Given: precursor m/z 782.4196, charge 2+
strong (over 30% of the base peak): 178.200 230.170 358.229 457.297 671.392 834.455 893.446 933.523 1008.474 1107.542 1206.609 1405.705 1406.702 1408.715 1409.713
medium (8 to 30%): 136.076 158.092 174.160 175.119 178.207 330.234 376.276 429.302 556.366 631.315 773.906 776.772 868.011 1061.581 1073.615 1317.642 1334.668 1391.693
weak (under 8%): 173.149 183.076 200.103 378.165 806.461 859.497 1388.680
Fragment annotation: 136.076 [imm Y]; 158.092 [y1-NH3]; 175.119 [y1]; 200.103 [QA internal]; 230.170 [intact tag]; 330.234 [a1]; 358.229 [b1]; 378.165 [VDY internal]; 429.302 [a2]; 457.297 [b2]; 556.366 [b3]; 631.315 [y5]; 671.392 [b4]; 773.906 [p-NH3(2+)]; 806.461 [a5]; 834.455 [b5]; 893.446 [y7]; 933.523 [b6]; 1008.474 [y8]; 1061.581 [b7]; 1107.542 [y9]; 1206.609 [y10]
Possible sequences:
- [TMT6plex]-QVVDYVQAQER, 99%
Modifications: a TMT 6/10/11-plex tag on the N-terminus
Monoisotopic mass: 1562.8256 Da
Cleavages seen: 8 of 10
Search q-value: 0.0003
From protein: Protein PML (Pml, Q60953)
Precursor neutral mass: 1562.825 Da
Order not shown by the fragments: A8-E10

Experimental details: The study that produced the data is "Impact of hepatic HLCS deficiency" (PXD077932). Sample source (organism): Mus musculus. Study of how liver-specific loss of the biotin ligase Hlcs, which removes all biotin-dependent carboxylation, changes the liver proteome. Livers of 24 h fasted Hlcs floxed mice injected with eGFP (control) or iCre virus were pooled in one TMT 10-plex set and fractionated into 24 fractions. Sample conditions: run type: fraction series; material: liver; genotype: Hlcs floxed; time: 24 h fasted; tmt mix: eGFP-injected control and iCre-injected Hlcs liver knockout; fraction: 16. For digestion, trypsin was used. These are HCD spectra acquired on Orbitrap Fusion Lumos.